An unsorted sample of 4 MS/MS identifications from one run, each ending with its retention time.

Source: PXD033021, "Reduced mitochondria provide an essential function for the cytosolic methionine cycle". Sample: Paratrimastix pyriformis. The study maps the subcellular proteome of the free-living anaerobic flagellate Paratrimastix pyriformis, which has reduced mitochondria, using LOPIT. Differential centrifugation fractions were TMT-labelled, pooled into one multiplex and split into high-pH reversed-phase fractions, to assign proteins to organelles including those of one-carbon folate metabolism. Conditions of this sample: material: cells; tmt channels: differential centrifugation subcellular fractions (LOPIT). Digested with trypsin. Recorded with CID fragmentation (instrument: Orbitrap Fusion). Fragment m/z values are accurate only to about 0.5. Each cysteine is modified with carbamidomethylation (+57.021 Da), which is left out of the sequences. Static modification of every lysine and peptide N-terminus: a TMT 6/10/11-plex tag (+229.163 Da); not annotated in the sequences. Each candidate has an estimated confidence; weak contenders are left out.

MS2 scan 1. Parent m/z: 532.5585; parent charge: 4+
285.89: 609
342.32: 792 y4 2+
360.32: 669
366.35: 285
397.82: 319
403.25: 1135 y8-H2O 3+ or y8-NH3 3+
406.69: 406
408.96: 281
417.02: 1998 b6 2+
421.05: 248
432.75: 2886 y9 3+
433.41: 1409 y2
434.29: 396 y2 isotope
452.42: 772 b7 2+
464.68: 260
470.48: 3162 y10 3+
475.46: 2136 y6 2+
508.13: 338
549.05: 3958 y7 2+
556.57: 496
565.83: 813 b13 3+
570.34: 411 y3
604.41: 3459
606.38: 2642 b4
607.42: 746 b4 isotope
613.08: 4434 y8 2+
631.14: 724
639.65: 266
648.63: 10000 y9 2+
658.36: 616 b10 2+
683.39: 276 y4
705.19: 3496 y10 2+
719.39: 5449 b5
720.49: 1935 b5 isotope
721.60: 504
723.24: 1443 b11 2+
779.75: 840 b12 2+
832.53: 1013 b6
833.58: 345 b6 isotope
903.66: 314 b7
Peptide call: AFTGLLAQFHELHGK
Probability correct: 99%
Runners-up: nothing close
tR = 111.4 min

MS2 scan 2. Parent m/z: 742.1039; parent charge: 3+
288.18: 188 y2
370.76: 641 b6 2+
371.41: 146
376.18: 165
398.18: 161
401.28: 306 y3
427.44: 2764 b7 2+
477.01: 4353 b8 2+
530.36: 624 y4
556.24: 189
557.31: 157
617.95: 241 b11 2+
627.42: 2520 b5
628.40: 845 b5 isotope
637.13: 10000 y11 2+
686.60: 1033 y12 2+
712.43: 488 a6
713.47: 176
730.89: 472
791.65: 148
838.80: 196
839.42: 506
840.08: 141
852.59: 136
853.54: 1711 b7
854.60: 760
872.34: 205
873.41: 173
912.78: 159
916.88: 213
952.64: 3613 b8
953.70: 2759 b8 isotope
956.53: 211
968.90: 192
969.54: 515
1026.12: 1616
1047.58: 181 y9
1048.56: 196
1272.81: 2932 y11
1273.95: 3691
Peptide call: GVLGAILVPQGDMTLELIR
Probability correct: 99%
Runners-up: nothing close
tR = 165.4 min

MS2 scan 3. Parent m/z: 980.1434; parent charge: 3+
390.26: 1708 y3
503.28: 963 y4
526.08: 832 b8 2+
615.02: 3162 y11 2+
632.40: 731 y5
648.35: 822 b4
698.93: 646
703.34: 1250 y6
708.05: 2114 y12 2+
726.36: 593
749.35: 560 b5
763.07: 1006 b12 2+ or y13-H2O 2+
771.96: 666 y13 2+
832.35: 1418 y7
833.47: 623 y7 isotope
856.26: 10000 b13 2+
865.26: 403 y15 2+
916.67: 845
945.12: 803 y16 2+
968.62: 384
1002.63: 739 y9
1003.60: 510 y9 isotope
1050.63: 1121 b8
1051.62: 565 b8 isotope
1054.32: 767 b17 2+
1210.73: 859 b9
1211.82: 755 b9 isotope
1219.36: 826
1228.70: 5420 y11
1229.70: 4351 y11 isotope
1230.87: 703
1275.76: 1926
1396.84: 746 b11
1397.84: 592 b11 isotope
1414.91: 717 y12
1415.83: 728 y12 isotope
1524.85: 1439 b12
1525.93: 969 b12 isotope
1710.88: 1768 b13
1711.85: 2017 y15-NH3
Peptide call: GFTITTEACGEQWPEGLEAEISQR
Probability correct: 99%
Runners-up: nothing close
tR = 137.8 min

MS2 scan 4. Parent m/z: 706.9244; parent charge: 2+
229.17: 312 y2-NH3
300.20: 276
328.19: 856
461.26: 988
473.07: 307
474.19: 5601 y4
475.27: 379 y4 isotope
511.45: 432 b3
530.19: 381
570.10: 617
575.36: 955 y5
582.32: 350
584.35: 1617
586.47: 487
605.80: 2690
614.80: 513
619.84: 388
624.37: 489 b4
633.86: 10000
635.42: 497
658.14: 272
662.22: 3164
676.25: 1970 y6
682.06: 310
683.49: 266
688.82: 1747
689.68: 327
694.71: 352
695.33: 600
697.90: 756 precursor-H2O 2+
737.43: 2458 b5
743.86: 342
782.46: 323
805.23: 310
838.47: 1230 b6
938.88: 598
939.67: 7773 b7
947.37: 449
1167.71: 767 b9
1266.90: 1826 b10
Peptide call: APILITTPMVQ
Probability correct: 99%
Runners-up: nothing close
tR = 144.3 min